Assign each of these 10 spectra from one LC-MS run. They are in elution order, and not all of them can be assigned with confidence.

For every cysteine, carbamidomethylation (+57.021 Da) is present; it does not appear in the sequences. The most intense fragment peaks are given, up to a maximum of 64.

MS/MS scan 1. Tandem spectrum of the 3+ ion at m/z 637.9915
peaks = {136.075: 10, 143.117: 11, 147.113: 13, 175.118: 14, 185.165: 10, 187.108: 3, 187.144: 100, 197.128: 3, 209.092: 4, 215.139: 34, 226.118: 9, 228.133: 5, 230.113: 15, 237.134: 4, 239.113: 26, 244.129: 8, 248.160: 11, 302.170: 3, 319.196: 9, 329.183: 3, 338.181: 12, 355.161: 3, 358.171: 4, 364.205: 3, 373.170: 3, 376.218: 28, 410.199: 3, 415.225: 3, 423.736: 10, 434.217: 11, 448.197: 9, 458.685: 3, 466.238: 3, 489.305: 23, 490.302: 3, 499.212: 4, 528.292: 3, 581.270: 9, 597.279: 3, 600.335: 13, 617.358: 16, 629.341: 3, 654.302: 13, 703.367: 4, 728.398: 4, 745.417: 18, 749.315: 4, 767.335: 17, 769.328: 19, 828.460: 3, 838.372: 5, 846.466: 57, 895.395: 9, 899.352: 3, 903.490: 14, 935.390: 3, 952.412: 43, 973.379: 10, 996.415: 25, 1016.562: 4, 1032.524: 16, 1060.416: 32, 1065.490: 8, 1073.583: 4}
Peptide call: THVQDGEAGGITQQIGATK via the M+1 peak, 99%
Bond coverage: 16 of 18; Precursor neutral mass: 1910.953 Da (M+1 peak)
Peak annotations:
ion	m/z
y1	147.113
y2	248.160
y3	319.196
y4	376.218
y5	489.305
y6	617.358
y7	745.417
y8	846.466
y8++	423.736
y10	1016.562
y11	1073.583
b2	239.113
b3	338.181
b4	466.238
b5	581.270
b7	767.335
b8	838.372
b9	895.395
b9++	448.197
b10	952.412
b11	1065.490
y3-NH3	302.170
y6-NH3	600.335
y7-NH3	728.398
y7-H2O++	364.205
y8-H2O	828.460
y8-NH3++	415.225
y11-H2O++	528.292
b7-H2O	749.315
b10-NH3	935.390
internal IT-CO	187.144
internal IT-H2O	197.128
internal IT	215.139
internal VQ	228.133
internal TQ	230.113
internal HV	237.134
internal GGIT	329.183
internal TQQ	358.171

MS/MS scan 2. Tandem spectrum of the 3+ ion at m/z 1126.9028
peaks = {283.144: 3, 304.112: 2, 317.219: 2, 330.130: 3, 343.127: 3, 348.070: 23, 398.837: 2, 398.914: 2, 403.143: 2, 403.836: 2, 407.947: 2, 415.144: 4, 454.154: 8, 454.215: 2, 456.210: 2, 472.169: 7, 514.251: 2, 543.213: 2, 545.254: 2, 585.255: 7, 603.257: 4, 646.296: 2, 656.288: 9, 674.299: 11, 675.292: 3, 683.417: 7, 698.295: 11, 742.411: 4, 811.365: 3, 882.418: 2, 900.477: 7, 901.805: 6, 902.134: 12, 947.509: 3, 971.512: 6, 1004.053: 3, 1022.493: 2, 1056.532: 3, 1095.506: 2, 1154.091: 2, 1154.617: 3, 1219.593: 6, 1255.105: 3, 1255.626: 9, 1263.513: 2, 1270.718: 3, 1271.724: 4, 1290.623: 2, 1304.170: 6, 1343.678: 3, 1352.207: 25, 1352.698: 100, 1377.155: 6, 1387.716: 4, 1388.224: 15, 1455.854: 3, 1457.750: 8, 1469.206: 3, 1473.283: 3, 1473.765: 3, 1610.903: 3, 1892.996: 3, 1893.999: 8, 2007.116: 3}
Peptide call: ESDTGLAPPAMWDLPADKQ[Deamidated]TLQAEQPLQVAR via the M+1 peak, 35%; else ESDTGLAPPAMWDLPADKQTLQ[Deamidated]AEQPLQVAR via the M+1 peak, 30%; else ESDTGLAPPAMWDLPADKQTLQAEQ[Deamidated]PLQVAR via the M+1 peak, 20%
Precursor neutral mass: 3377.687 Da (M+1 peak)
Peak annotations, taking the likeliest candidate:
ion	m/z
y6	683.417
y14	1610.903
y17	1893.999
y17++	947.509
y18	2007.116
y18++	1004.053
y20++	1154.617
y22++	1255.626
y23++	1304.170
y24++	1352.698
y25++	1388.224
y27++	1473.283
b6	603.257
b7	674.299
b23++	1219.593
y24-H2O++	1343.678
b4-H2O	415.144
b5-H2O	472.169
b6-H2O	585.255
b7-H2O	656.288
a3	304.112
internal PPAMWD	698.295

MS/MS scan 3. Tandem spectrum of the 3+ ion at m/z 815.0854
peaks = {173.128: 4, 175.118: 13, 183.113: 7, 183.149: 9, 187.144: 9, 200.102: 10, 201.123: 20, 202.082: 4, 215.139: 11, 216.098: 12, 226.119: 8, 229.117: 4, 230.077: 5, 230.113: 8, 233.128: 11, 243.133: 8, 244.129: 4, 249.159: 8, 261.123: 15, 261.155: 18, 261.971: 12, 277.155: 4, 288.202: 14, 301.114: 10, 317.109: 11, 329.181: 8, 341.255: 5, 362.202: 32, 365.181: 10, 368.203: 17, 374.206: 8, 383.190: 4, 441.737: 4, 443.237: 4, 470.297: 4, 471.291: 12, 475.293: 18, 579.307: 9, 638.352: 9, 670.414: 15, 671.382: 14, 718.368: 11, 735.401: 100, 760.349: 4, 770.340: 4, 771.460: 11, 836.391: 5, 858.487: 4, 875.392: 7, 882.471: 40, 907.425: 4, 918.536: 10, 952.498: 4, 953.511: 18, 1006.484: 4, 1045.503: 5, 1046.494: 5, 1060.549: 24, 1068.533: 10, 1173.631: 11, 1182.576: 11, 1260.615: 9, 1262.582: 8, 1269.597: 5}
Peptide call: KVLESLTSSDLSNDAFPYLTNK via the M+1 peak, 99%
Bond coverage: 16 of 21; Precursor neutral mass: 2442.234 Da (M+1 peak)
Peak annotations:
ion	m/z
y2	261.155
y3	362.202
y4	475.293
y5	638.352
y6	735.401
y6++	368.203
y7	882.471
y7++	441.737
y8	953.511
y9	1068.533
y10	1182.576
y11	1269.597
y15++	836.391
b3	341.255
b4	470.297
b6	670.414
b7	771.460
b8	858.487
b10	1060.549
b11	1173.631
y2-NH3	244.129
y6-NH3	718.368
internal SL-CO	173.128
internal SL-H2O	183.113
internal LT-CO	187.144
internal SL	201.123
internal SN	202.082
internal LT	215.139
internal TN	216.098
internal DL	229.117
internal ND	230.077
internal PY-CO	233.128
internal LE	243.133
internal YL-CO	249.159
internal PY	261.123
internal YL	277.155
internal NDA	301.114
internal SND	317.109
internal LTN	329.181
internal PYL	374.206

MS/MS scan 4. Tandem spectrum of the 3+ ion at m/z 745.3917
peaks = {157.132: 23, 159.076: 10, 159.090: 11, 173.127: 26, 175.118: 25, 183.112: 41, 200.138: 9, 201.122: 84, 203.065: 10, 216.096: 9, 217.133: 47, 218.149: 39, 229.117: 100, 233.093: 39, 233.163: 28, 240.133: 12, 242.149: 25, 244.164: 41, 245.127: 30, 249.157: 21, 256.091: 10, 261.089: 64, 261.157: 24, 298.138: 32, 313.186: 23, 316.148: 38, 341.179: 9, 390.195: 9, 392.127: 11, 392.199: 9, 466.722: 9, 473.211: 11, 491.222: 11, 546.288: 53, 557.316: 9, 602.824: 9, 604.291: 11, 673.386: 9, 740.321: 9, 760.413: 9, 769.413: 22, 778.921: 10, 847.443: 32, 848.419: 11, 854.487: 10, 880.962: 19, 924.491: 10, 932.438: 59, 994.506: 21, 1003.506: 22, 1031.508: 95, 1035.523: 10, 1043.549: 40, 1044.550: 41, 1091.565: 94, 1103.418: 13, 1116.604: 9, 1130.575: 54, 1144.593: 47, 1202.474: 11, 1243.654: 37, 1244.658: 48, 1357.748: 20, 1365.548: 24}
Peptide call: IDSASGFAGAIISPHYDSLLAK via the M+1 peak, 90%
Bond coverage: 6 of 21; Precursor neutral mass: 2233.153 Da (M+1 peak)
Peak annotations:
ion	m/z
y2	218.149
y9	1043.549
y10	1130.575
y11	1243.654
b2	229.117
b3	316.148
y2-H2O	200.138
y15-H2O++	769.413
y20-NH3++	994.506
b3-H2O	298.138
a2	201.122
internal ASG	216.096
internal GAI	242.149
internal AGAI	313.186
y9 13C	1044.550
y11 13C	1244.658

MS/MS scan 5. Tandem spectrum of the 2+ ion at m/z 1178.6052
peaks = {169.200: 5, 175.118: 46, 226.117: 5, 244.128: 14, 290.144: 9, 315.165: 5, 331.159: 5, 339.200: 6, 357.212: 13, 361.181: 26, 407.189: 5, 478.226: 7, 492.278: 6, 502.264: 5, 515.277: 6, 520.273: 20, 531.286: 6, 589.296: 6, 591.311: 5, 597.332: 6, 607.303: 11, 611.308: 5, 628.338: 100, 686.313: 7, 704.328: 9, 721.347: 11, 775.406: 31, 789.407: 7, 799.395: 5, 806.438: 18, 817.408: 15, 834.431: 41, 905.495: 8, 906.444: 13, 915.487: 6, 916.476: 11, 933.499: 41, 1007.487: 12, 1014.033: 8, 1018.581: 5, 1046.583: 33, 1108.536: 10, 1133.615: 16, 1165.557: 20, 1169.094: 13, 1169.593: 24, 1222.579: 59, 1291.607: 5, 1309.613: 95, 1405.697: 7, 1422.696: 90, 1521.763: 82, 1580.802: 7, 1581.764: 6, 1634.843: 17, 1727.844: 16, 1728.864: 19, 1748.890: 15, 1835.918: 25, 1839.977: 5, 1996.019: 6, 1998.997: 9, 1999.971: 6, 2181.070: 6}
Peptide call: KDLYSNIVLSGGTTMFPGIADR via the M+1 peak, 99%
Bond coverage: 19 of 21; Precursor neutral mass: 2355.196 Da (M+1 peak)
Peak annotations:
ion	m/z
y1	175.118
y2	290.144
y3	361.181
y5	531.286
y6	628.338
y7	775.406
y8	906.444
y9	1007.487
y10	1108.536
y11	1165.557
y12	1222.579
y13	1309.613
y14	1422.696
y15	1521.763
y16	1634.843
y17	1748.890
y18	1835.918
y19	1998.997
b2	244.128
b3	357.212
b4	520.273
b5	607.303
b6	721.347
b7	834.431
b8	933.499
b9	1046.583
b10	1133.615
b15	1580.802
b16	1727.844
b21	2181.070
y6-NH3	611.308
y13-H2O	1291.607
b2-H2O	226.117
b3-H2O	339.200
b4-H2O	502.264
b5-H2O	589.296
b7-NH3	817.408
b8-H2O	915.487
b8-NH3	916.476
a4	492.278
a7	806.438
a9	1018.581
parent-H2O++	1169.094
parent-NH3++	1169.593
internal SNI	315.165
internal LYSN	478.226

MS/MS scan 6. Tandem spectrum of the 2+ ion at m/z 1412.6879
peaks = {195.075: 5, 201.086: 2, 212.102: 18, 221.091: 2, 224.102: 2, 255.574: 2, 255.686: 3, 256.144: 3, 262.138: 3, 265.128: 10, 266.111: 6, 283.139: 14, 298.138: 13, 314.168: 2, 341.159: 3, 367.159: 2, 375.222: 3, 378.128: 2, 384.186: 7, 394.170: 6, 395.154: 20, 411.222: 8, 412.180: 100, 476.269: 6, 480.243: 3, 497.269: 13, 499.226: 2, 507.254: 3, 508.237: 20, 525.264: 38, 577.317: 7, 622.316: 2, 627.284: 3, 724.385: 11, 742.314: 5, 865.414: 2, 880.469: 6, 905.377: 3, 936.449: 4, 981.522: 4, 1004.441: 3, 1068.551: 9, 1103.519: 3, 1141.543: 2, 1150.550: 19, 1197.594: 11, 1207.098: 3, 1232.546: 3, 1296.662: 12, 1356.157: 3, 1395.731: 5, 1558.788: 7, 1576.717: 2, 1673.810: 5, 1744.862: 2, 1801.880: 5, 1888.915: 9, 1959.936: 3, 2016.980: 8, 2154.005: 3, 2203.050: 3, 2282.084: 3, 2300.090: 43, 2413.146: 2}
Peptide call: NPAEIPWGASGADYVVESTGVFTTLDK, 75%
Precursor neutral mass: 2823.361 Da
Peak annotations:
ion	m/z
y2	262.138
y3	375.222
y4	476.269
y5	577.317
y6	724.385
y8	880.469
y9	981.522
y10	1068.551
y11	1197.594
y12	1296.662
y13	1395.731
y14	1558.788
y15	1673.810
y16	1744.862
y17	1801.880
y18	1888.915
y19	1959.936
y20	2016.980
y21	2203.050
y22	2300.090
y22++	1150.550
y23++	1207.098
b2	212.102
b3	283.139
b4	412.180
b5	525.264
b6	622.316
b8	865.414
b9	936.449
y22-H2O	2282.084
y22-H2O++	1141.543
b2-NH3	195.075
b3-H2O	265.128
b3-NH3	266.111
b4-H2O	394.170
b4-NH3	395.154
b5-H2O	507.254
b5-NH3	508.237
a4	384.186
a5	497.269
internal AE	201.086
internal PAE	298.138
internal AEI	314.168
internal PWG	341.159
internal PAEI	411.222
internal PWGAS	499.226

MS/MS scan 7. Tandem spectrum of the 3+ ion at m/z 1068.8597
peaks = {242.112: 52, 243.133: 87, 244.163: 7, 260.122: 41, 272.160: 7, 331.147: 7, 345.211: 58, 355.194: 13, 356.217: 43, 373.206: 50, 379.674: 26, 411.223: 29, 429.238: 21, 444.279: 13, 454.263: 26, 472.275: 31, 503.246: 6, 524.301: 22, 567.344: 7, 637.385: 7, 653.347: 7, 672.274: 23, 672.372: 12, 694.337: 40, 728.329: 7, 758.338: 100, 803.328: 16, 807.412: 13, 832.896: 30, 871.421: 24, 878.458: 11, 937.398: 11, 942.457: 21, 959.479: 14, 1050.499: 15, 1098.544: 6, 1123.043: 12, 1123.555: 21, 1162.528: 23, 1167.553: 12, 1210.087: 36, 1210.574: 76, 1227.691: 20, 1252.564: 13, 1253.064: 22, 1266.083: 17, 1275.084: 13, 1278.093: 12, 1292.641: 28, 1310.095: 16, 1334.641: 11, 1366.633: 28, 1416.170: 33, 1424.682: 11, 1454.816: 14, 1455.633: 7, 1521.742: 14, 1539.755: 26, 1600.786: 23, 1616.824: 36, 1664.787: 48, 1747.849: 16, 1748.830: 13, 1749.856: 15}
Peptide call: TTGIVLDSGDGVSHTVPIYEGYALPHAM[Oxidation]MR via the M+1 peak, 50%; else TTGIVLDSGDGVSHTVPIYEGYALPHAMM[Oxidation]R via the M+1 peak, 40%
Precursor neutral mass: 3203.557 Da (M+1 peak)
Peak annotations, taking the likeliest candidate:
ion	m/z
y5++	331.147
y6	758.338
y6++	379.674
y7	871.421
y8	942.457
y14	1664.787
y14++	832.896
y20++	1123.043
y24++	1310.095
y25++	1366.633
y26++	1416.170
b3	260.122
b4	373.206
b5	472.275
b16	1539.755
y6-CH4SO	694.337
y8-CH4SO	878.458
y10-CH4SO	1098.544
y14-CH4SO	1600.786
y24-CH4SO++	1278.093
y25-CH4SO++	1334.641
b3-H2O	242.112
b4-H2O	355.194
b5-H2O	454.263
b6-H2O	567.344
b16-H2O	1521.742
a4	345.211
a5	444.279
internal TGI	272.160
internal PIYE	503.246

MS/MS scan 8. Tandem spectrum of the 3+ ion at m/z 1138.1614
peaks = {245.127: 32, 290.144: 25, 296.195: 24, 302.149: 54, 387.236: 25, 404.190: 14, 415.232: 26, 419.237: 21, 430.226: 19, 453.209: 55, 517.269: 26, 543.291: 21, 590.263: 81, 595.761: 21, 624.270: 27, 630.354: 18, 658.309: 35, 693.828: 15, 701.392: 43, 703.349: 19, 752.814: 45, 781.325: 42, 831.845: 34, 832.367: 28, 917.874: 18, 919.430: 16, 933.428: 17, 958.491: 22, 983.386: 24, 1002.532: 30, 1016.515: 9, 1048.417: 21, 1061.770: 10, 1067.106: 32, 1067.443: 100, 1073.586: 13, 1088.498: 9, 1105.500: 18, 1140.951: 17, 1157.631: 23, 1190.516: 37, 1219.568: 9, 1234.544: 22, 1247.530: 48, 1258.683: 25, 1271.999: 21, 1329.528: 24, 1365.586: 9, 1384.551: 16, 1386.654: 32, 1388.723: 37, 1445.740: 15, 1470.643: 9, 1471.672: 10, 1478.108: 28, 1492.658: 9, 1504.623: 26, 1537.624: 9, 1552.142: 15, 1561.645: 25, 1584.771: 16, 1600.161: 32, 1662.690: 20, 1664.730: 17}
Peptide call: VLPFGLQDN[Deamidated]FWEMGDTGPCGPCTEIHYDR, 85%
Bond coverage: 17 of 28; Precursor neutral mass: 3411.462 Da
Peak annotations:
ion	m/z
y2	290.144
y3	453.209
y4	590.263
y5	703.349
y7	933.428
y9	1190.516
y9++	595.761
y10	1247.530
y10++	624.270
y12	1504.623
y12++	752.814
y13	1561.645
y13++	781.325
y14	1662.690
y14++	831.845
y16++	917.874
y17++	983.386
y19++	1140.951
y21++	1271.999
y22++	1329.528
y26++	1552.142
y27+++	1067.443
y23-H2O++	1384.551
internal PF	245.127
internal PFG	302.149
internal LPFG	415.232
internal PFGLQ	543.291

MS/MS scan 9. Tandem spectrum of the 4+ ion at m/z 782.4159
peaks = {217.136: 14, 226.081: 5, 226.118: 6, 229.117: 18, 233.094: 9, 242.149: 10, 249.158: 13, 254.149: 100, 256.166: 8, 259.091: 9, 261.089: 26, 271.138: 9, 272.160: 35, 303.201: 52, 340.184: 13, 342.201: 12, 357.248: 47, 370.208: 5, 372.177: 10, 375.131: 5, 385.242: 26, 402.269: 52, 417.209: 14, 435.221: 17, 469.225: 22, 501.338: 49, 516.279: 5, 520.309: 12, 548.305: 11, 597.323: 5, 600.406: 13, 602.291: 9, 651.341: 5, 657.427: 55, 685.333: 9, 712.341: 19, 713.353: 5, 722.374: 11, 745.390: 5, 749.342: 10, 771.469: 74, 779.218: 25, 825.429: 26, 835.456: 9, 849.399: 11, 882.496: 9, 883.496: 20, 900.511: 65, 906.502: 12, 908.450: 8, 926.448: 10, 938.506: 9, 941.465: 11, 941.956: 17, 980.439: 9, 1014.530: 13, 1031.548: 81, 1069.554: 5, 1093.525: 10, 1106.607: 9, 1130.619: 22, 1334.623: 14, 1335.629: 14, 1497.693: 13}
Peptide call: LSAIYGGTYMLDKPIEELVMENGVVVGVK via the M+2 peak, 99%
Bond coverage: 13 of 28; Precursor neutral mass: 3125.634 Da (M+2 peak)
Peak annotations:
ion	m/z
y3	303.201
y4	402.269
y5	501.338
y6	600.406
y7	657.427
y8	771.469
y9	900.511
y10	1031.548
y10++	516.279
y11	1130.619
b3	272.160
b4	385.242
b5	548.305
b17++	941.465
y9-H2O	882.496
y10-NH3	1014.530
b3-H2O	254.149
b8-H2O	745.390
b9-H2O	908.450
a4	357.248
a5	520.309
internal LD	229.117
internal ME-CO	233.094
internal GVV	256.166
internal EE	259.091
internal ME	261.089
internal NGV	271.138
internal PIE	340.184
internal ELV	342.201
internal NGVV	370.208
internal IEE	372.177
internal MEN	375.131
internal SAIY	435.221
internal PIEE	469.225
y9-H2O 13C	883.496

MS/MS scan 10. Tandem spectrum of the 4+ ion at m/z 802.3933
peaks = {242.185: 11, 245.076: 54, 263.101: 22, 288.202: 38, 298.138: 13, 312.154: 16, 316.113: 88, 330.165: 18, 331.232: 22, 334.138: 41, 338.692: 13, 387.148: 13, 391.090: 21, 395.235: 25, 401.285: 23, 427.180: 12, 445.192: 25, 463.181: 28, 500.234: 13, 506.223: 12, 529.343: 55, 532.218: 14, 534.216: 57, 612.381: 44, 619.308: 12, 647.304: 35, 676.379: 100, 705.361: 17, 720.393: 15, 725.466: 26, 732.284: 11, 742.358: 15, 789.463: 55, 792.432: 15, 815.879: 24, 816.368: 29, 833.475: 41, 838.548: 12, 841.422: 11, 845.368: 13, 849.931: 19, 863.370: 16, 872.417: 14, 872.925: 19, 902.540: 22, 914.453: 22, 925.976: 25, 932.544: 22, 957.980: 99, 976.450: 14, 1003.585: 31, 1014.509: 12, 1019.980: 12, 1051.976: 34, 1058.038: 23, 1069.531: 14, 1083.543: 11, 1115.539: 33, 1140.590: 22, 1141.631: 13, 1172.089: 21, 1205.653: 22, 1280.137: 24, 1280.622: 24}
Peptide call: AFDEAISELDSLSEDSYKDSTLIM[Oxidation]QLLR via the M+1 peak, 99%
Bond coverage: 20 of 27; Precursor neutral mass: 3205.544 Da (M+1 peak)
Peak annotations:
ion	m/z
y2	288.202
y3	401.285
y4	529.343
y5	676.379
y5++	338.692
y6	789.463
y6++	395.235
y7	902.540
y8	1003.585
y10	1205.653
y13++	792.432
y14++	849.931
y15++	914.453
y16++	957.980
y17++	1014.509
y18++	1058.038
y19++	1115.539
y20++	1172.089
y22++	1280.137
b3	334.138
b4	463.181
b5	534.216
b6	647.304
b8	863.370
b9	976.450
y5-CH4SO	612.381
y6-CH4SO	725.466
y7-CH4SO	838.548
y14-NH3++	841.422
y16-CH4SO++	925.976
y19-CH4SO++	1083.543
b8-H2O	845.368
a5	506.223
a6	619.308
internal DE	245.076
internal FD	263.101
internal ISE-H2O	312.154
internal DEA	316.113
internal ISE	330.165
internal SELD	445.192

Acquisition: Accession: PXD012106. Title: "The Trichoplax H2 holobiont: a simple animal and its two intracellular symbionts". Taxonomy: Trichoplax sp. H2. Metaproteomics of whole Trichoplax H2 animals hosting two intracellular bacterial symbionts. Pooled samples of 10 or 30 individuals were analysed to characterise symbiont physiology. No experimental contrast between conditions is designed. Sample details: material: whole animals. The digest was prepared with trypsin. How were the spectra acquired? On Q Exactive, using HCD.